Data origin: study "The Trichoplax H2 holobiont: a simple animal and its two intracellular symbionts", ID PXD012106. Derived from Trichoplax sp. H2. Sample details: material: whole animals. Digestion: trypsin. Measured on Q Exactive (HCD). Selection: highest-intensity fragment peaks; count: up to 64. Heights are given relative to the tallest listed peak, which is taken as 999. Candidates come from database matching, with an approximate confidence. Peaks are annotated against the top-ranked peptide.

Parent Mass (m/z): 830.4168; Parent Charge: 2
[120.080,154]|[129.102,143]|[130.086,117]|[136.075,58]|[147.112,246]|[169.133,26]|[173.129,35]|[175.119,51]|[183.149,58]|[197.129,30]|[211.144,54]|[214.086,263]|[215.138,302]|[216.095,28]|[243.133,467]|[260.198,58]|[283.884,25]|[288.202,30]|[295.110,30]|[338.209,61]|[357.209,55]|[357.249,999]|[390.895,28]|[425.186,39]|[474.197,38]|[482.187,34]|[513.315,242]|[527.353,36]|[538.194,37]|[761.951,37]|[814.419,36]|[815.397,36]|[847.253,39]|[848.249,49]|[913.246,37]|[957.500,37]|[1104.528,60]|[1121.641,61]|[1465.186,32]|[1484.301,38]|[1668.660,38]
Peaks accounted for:
mz,ion
129.102,y1-H2O+
130.086,y1-NH3+
147.112,y1+
183.149,internal IP-CO
211.144,internal IP
215.138,a2+
243.133,b2+
260.198,y2+
338.209,b3-H2O+
357.249,y3+
527.353,y5+
957.500,y9+
1104.528,y10+
Proposed sequence: ELLEAM(+15.99)NNDSGIPLK
Certainty: very high, 99%
PTMs: oxidation on M6
Elemental formula: C70H118N18O26S
Calculated mass: 1658.8185 Da
Precursor mass error: +0.3 ppm
Explained intensity: 62%
Cleavages seen: 7 of 14
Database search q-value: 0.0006
From protein: Probable glycerol kinase (TRIADDRAFT_20207, B3RIG4)
Position in protein: 403-417
Neutral mass: 1658.819 Da
Residues whose order the peaks leave open: E1-L2, L3-A5, N7-S10, G11-I12